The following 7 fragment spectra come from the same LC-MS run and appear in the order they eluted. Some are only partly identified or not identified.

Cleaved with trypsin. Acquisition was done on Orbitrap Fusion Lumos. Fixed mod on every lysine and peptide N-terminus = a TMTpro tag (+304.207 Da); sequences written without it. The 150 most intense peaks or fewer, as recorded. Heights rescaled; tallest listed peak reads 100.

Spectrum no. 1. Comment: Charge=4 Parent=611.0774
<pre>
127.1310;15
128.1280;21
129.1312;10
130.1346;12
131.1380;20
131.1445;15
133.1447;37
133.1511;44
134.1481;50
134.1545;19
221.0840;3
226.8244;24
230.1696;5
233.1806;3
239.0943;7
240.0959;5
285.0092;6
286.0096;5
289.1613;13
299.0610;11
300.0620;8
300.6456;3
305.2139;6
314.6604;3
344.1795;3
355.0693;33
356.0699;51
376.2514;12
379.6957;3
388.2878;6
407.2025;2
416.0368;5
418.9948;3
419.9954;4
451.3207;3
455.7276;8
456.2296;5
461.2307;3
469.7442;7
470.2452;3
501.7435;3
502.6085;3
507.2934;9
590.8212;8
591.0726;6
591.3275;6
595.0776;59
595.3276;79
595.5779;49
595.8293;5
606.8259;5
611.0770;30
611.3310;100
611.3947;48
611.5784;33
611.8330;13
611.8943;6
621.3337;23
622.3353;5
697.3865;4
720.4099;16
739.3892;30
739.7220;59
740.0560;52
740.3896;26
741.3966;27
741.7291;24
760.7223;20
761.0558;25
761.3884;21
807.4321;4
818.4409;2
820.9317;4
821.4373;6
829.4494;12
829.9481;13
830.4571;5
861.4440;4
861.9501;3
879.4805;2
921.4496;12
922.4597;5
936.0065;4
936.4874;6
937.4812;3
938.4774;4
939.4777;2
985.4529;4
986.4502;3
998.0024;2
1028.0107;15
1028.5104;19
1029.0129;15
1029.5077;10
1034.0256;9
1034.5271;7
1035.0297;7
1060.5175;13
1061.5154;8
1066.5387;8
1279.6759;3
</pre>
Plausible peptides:
* AMNVSEAKPM[+15.9949]AP[+15.9949]RENR - 65%
Precursor neutral mass: 2440.280 Da
Peak assignments:
289.1613  y2
344.1795  y5++
379.6957  y6++
501.7435  y8++
502.6085  y10+++
861.4440  y12++
376.2514  b1
507.2934  b2
621.3337  b3
720.4099  b4
807.4321  b5
936.4874  b6
938.4774  y8-CH4SO
985.4529  y8-NH3
469.7442  y8-CH4SO++
829.4494  y12-CH4SO++
595.0776  precursor-CH4SO++++
606.8259  precursor-NH3++++
611.0770  precursor++++
305.2139  tag ion
127.1310  reporter ion
128.1280  reporter ion
129.1312  reporter ion
130.1346  reporter ion
131.1380  reporter ion
131.1445  reporter ion
133.1447  reporter ion
133.1511  reporter ion
134.1481  reporter ion
134.1545  reporter ion
470.2452  y8-CH4SO++ isotope
595.3276  precursor-CH4SO++++ isotope
595.5779  precursor-CH4SO++++ 2nd isotope
595.8293  precursor-CH4SO++++ 3rd isotope
622.3353  b3 isotope
829.9481  y12-CH4SO++ isotope
830.4571  y12-CH4SO++ 2nd isotope
861.9501  y12++ isotope
939.4777  y8-CH4SO isotope
986.4502  y8-NH3 isotope

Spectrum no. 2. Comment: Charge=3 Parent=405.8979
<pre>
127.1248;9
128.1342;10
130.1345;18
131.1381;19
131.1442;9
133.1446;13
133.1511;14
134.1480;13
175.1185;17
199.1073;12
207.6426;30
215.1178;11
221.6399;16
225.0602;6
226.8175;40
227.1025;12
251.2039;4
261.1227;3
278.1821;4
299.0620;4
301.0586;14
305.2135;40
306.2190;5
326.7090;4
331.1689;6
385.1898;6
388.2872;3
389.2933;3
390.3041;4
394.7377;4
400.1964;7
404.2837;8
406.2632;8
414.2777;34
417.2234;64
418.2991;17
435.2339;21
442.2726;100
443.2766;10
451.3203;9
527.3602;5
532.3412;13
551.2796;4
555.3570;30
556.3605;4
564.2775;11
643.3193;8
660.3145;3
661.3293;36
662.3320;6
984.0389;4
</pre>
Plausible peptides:
* HLPEP[+15.9949]FR - 75%
Precursor neutral mass: 1214.672 Da
Peak assignments:
175.1185  y1
435.2339  y3
564.2775  y4
661.3293  y5
331.1689  y5++
442.2726  b1
221.6399  b1++
555.3570  b2
278.1821  b2++
326.7090  b3++
417.2234  y3-H2O
643.3193  y5-H2O
414.2777  a1
527.3602  a2
199.1073  internal-PE-CO
227.1025  internal-PE
261.1227  internal-P[+15.9949]F
305.2135  tag ion
127.1248  reporter ion
128.1342  reporter ion
130.1345  reporter ion
131.1381  reporter ion
131.1442  reporter ion
133.1446  reporter ion
133.1511  reporter ion
134.1480  reporter ion
306.2190  tag ion isotope
443.2766  b1 isotope
556.3605  b2 isotope
662.3320  y5 isotope

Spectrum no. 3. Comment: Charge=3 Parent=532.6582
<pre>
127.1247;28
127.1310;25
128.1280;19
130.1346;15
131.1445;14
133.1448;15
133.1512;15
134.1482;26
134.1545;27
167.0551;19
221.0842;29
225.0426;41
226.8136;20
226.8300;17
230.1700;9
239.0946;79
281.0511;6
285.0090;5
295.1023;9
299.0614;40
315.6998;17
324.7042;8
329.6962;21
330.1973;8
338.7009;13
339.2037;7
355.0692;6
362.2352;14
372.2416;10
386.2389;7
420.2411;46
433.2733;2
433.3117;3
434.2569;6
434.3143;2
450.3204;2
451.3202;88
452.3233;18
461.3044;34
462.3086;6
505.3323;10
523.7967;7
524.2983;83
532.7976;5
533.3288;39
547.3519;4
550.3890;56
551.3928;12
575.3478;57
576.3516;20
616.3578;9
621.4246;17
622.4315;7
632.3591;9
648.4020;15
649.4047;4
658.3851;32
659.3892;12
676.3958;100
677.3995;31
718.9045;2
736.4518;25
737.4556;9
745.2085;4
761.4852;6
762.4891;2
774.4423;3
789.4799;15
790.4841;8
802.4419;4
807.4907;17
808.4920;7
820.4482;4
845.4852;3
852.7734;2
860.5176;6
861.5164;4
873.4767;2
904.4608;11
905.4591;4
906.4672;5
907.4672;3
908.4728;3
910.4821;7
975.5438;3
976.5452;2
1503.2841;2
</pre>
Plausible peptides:
* GVNTLAN[+0.9840]AVK - 99%
Chemical formula: C58[13C]14H124N14[15N]4O21
Precursor mass error: -0.7 ppm
Share of listed intensity explained: 56%
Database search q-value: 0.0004
Protein's organism: Bdellovibrio bacteriovorus
Precursor neutral mass: 1594.953 Da
Order not fixed by the main ion series: none
Peak assignments:
451.3202  y1
550.3890  y2
621.4246  y3
736.4518  y4
807.4907  y5
362.2352  b1
461.3044  b2
575.3478  b3
676.3958  b4
789.4799  b5
860.5176  b6
975.5438  b7
658.3851  b4-H2O
433.3117  a2
547.3519  a3
648.4020  a4
761.4852  a5
127.1247  reporter ion
127.1310  reporter ion
128.1280  reporter ion
130.1346  reporter ion
131.1445  reporter ion
133.1448  reporter ion
133.1512  reporter ion
134.1482  reporter ion
134.1545  reporter ion
452.3233  y1 isotope
462.3086  b2 isotope
551.3928  y2 isotope
576.3516  b3 isotope
622.4315  y3 isotope
649.4047  a4 isotope
659.3892  b4-H2O isotope
677.3995  b4 isotope
737.4556  y4 isotope
762.4891  a5 isotope
790.4841  b5 isotope
808.4920  y5 isotope
861.5164  b6 isotope
976.5452  b7 isotope

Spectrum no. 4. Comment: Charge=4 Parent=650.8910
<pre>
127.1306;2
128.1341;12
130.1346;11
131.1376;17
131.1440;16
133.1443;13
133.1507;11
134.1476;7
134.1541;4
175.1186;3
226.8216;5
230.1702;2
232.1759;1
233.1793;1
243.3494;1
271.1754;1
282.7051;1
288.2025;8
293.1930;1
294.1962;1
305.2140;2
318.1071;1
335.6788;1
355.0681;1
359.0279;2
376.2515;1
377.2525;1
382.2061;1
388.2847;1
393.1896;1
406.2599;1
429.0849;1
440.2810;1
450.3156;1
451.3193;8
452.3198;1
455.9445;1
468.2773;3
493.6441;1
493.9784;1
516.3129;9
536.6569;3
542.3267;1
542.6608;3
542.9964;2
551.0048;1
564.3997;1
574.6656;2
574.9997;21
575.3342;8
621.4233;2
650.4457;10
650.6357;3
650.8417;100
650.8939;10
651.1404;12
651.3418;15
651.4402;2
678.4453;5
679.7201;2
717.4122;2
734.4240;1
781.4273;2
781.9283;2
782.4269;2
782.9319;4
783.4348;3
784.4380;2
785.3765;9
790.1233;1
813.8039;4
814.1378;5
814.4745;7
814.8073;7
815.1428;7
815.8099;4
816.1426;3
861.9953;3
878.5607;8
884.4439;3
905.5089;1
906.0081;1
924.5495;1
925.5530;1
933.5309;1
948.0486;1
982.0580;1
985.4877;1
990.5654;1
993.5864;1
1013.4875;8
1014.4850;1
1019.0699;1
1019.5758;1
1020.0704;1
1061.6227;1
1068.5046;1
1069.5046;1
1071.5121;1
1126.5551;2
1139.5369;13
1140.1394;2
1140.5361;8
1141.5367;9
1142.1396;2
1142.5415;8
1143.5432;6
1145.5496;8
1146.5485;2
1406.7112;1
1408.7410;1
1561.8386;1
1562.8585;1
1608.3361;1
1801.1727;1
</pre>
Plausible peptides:
* TRELEKLEN[+0.9840]SLGGIK - 99%
Chemical formula: C96[13C]21H201N23[15N]6O35
Precursor mass error: -0.7 ppm
Share of listed intensity explained: 37%
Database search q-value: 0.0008
Precursor neutral mass: 2599.535 Da
Order not fixed by the main ion series: R2-E5
Peak assignments:
451.3193  y1
564.3997  y2
282.7051  y2++
621.4233  y3
678.4453  y4
878.5607  y6
993.5864  y7
406.2599  b1
933.5309  b5
455.9445  b6+++
493.6441  b7+++
536.6569  b8+++
861.9953  b9++
574.9997  b9+++
905.5089  b10++
990.5654  b12++
1019.0699  b13++
679.7201  b13+++
717.4122  b14+++
982.0580  b12-NH3++
650.8939  precursor++++
305.2140  tag ion
127.1306  reporter ion
128.1341  reporter ion
130.1346  reporter ion
131.1376  reporter ion
131.1440  reporter ion
133.1443  reporter ion
133.1507  reporter ion
134.1476  reporter ion
134.1541  reporter ion
452.3198  y1 isotope
493.9784  b7+++ isotope
575.3342  b9+++ isotope
651.1404  precursor++++ isotope
906.0081  b10++ isotope
1019.5758  b13++ isotope
1020.0704  b13++ 2nd isotope

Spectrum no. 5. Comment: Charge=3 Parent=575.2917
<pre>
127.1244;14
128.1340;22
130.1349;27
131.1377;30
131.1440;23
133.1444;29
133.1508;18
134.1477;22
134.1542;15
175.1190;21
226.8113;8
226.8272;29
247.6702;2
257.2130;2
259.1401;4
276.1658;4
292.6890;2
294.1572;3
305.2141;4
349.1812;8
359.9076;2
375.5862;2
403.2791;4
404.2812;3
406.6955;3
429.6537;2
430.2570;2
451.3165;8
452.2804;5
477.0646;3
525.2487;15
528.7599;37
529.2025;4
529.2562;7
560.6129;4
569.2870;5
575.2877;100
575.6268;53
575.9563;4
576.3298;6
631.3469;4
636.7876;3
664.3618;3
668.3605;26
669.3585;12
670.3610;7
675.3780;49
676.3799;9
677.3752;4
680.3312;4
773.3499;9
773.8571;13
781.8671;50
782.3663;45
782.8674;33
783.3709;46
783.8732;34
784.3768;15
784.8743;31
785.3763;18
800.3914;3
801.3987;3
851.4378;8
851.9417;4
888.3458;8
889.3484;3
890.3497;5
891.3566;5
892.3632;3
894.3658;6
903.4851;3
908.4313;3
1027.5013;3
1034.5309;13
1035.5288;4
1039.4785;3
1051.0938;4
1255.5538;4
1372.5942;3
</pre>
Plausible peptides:
* FTDMIDGQTITR with a sodium ion in place of a proton (+21.982 Da); the site is not settled - 90%
Precursor neutral mass: 1722.853 Da
Peak assignments:
175.1190  y1
276.1658  y2
675.3780  y6
406.6955  y7++
528.7599  y9++
636.7876  y11++
452.2804  b1
668.3605  b3
259.1401  y2-NH3
908.4313  y8-NH3
1039.4785  y9-NH3
1255.5538  y11-NH3
569.2870  precursor-H2O+++
575.2877  precursor+++
305.2141  tag ion
127.1244  reporter ion
128.1340  reporter ion
130.1349  reporter ion
131.1377  reporter ion
131.1440  reporter ion
133.1444  reporter ion
133.1508  reporter ion
134.1477  reporter ion
134.1542  reporter ion
575.6268  precursor+++ isotope
575.9563  precursor+++ 2nd isotope
669.3585  b3 isotope
670.3610  b3 2nd isotope
676.3799  y6 isotope

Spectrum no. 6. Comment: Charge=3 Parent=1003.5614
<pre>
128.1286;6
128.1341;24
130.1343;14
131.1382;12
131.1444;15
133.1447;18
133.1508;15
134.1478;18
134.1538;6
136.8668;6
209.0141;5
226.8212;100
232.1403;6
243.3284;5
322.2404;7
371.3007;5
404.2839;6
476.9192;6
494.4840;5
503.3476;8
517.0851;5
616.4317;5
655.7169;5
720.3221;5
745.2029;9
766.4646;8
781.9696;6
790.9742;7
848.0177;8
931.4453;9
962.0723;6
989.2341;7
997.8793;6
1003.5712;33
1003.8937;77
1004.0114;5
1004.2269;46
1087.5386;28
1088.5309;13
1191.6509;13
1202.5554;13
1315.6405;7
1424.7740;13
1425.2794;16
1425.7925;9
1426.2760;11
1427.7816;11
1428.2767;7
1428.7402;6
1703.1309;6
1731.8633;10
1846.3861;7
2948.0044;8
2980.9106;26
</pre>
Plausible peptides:
* VVINKDTTTIIDGVGEEAAIQ[+0.9840]GR - 80%
Precursor neutral mass: 3007.662 Da
Peak assignments:
232.1403  y2
931.4453  y9
1087.5386  y11
1202.5554  y12
1315.6405  y13
1428.7402  y14
1731.8633  y17
404.2839  b1
503.3476  b2
616.4317  b3
790.9742  b9++
781.9696  b9-H2O++
997.8793  precursor-NH3+++
128.1286  reporter ion
128.1341  reporter ion
130.1343  reporter ion
131.1382  reporter ion
131.1444  reporter ion
133.1447  reporter ion
133.1508  reporter ion
134.1478  reporter ion
134.1538  reporter ion

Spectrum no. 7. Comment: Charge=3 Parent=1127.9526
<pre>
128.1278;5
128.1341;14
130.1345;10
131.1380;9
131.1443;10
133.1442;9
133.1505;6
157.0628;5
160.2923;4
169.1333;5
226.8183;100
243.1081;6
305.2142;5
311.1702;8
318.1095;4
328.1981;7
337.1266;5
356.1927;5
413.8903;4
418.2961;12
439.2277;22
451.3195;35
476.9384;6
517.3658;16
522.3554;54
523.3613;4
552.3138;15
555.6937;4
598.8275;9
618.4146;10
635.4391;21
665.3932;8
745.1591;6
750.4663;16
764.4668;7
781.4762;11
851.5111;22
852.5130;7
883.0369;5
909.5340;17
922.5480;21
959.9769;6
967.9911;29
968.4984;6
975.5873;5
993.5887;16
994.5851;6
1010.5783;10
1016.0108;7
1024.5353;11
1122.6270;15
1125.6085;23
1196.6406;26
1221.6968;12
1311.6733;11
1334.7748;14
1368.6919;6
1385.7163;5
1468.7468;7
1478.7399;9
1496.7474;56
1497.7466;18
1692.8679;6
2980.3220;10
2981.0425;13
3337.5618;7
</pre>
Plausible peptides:
* LVTYQTDAN[+0.9840]GQPVNQILVEAATDIAK - 99%
Chemical formula: C137[13C]14H247N33[15N]4O49
Precursor mass error: +1.0 ppm
Share of listed intensity explained: 70%
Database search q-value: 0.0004
Precursor neutral mass: 3380.836 Da
Order not fixed by the main ion series: P12-V13, N14-I16
Peak assignments:
451.3195  y1
522.3554  y2
635.4391  y3
750.4663  y4
851.5111  y5
922.5480  y6
993.5887  y7
1122.6270  y8
1221.6968  y9
1334.7748  y10
418.2961  b1
517.3658  b2
618.4146  b3
781.4762  b4
909.5340  b5
1010.5783  b6
1125.6085  b7
1196.6406  b8
1311.6733  b9
1368.6919  b10
1496.7474  b11
1692.8679  b13
975.5873  y7-H2O
1478.7399  b11-H2O
1468.7468  a11
243.1081  internal-NQ
311.1702  internal-PVN
356.1927  internal-NQI
439.2277  internal-QPVN
552.3138  internal-PVNQI
665.3932  internal-PVNQIL
305.2142  tag ion
128.1278  reporter ion
128.1341  reporter ion
130.1345  reporter ion
131.1380  reporter ion
131.1443  reporter ion
133.1442  reporter ion
133.1505  reporter ion
523.3613  y2 isotope
852.5130  y5 isotope
994.5851  y7 isotope
1497.7466  b11 isotope